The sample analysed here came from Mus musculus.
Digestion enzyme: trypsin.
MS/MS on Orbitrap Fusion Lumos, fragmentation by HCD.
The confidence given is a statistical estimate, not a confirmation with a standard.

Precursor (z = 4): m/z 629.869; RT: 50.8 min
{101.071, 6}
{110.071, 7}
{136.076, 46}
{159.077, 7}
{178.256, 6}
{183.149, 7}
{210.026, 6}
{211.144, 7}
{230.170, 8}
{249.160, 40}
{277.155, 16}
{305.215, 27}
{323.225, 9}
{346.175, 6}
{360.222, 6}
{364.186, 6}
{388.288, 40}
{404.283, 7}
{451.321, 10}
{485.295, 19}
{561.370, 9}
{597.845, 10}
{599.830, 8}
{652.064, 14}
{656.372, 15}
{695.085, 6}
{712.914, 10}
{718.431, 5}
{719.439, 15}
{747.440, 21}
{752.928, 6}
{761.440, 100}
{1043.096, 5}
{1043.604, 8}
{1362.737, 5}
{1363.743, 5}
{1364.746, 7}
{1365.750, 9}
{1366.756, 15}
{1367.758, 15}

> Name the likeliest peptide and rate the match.
YLSAQK(tmtpro)PLLNDSQFRK(tmtpro)
Confidence: very strong, 99%
Close rivals: n/a

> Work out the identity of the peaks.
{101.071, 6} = imm(Q)
{110.071, 7} = ?
{136.076, 46} = imm(Y)
{159.077, 7} = internal SA
{178.256, 6} = ?
{183.149, 7} = internal PL-CO
{210.026, 6} = ?
{211.144, 7} = internal PL
{230.170, 8} = ?
{249.160, 40} = a2
{277.155, 16} = b2
{305.215, 27} = intact tag
{323.225, 9} = ?
{346.175, 6} = b3-H2O
{360.222, 6} = ?
{364.186, 6} = b3
{388.288, 40} = ?
{404.283, 7} = ?
{451.321, 10} = y1
{485.295, 19} = y5^2
{561.370, 9} = internal QK(tmtpro)
{597.845, 10} = ?
{599.830, 8} = y7^2
{652.064, 14} = y11^3
{656.372, 15} = y8^2
{695.085, 6} = ?
{712.914, 10} = y9^2
{718.431, 5} = y13^3
{719.439, 15} = internal SAQK(tmtpro)
{747.440, 21} = y14^3
{752.928, 6} = y10-NH3^2
{761.440, 100} = y10^2
{1043.096, 5} = ?
{1043.604, 8} = ?
{1362.737, 5} = ?
{1363.743, 5} = ?
{1364.746, 7} = ?
{1365.750, 9} = ?
{1366.756, 15} = ?
{1367.758, 15} = ?